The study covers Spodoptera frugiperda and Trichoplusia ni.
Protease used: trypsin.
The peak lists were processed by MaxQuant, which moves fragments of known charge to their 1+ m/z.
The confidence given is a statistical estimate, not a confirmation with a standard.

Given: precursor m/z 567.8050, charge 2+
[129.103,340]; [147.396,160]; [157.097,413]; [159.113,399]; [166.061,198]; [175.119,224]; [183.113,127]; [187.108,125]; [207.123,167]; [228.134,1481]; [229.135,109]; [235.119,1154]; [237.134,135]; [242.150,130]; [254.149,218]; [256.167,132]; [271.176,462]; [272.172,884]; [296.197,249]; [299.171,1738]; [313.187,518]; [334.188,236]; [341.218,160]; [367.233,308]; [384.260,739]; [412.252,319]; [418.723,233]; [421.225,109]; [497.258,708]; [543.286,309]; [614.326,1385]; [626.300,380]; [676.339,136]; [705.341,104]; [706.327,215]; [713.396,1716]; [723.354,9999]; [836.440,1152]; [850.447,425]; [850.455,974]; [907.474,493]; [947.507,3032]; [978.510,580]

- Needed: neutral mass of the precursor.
  1133.595 Da, which is the difference m/z − 1.00728 multiplied by 2.

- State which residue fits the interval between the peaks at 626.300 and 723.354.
  Spacing 97.054 -> proline (P), residue mass 97.053.

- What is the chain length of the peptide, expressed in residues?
  A total of 12 residues.

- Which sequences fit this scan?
  GVAALPEGGAHR (confidence 99%)

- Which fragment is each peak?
  y1	175.119
y5	497.258
y6	626.300
y7	723.354
y8	836.440
y8++	418.723
y9	907.474
y10	978.510
b2	157.097
b3	228.134
b4	299.171
b5	412.252
y7-H2O	705.341
y7-NH3	706.327
a2	129.103
a4	271.176
a5	384.260
internal-VAA	242.150
internal-AAL	256.167

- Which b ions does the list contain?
  b2, b3, b4 and b5.